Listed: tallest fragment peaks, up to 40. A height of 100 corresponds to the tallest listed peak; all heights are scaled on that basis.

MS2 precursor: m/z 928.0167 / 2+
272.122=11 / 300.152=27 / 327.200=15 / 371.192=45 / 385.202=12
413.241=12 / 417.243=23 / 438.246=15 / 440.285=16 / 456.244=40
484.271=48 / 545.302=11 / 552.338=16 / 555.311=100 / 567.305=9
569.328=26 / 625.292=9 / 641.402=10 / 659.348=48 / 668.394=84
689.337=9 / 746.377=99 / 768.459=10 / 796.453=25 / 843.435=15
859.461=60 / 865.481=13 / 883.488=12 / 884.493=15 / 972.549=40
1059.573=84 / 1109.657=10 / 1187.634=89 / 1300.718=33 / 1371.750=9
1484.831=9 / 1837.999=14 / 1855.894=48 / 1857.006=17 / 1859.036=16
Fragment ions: y4 417.243, y5 +Q 545.302, y6 +N 659.348, y7 +S 746.377, y8 +I 859.461, y9 +L 972.549, y10 +S 1059.573, y11 +Q 1187.634, y12 +L 1300.718, y13 +A 1371.750, y14 +L 1484.831, b3 +VEA 300.152, b4 +A 371.192, b5 +L 484.271, b6 +A 555.311, b7 +L 668.394, b8 +Q 796.453, b9 +S 883.488, b11 +LI 1109.657, b9-H2O 865.481, a8 768.459, int EAA 272.122, int AALA 327.200
Peptide matches:
#1 VEAALALQSLISNQAQAK - 99%
Modifications: none
Molecular formula: C80H139N23O27
Monoisotopic mass: 1854.0211 Da
Precursor mass error: -1.2 ppm
Intensity explained: 75%
Protein: Importin-8 (Ipo8, Q7TMY7)
Organism: Mus musculus
Neutral mass: 1854.019 Da
Order not fixed by the main ion series: V1-A3, A15-K18

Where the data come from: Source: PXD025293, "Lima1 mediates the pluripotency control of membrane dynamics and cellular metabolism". In terms of species, the sample is from Mus musculus. Conditions of this sample: treatment: proximity-dependent biotinylation of Lima1 interactors; extract: anti-biotin antibody enrichment of biotinylated peptides. The proteins had been digested by trypsin. The mass spectrometer was timsTOF Pro. Charge deconvolution was applied to those fragments whose charge was readable.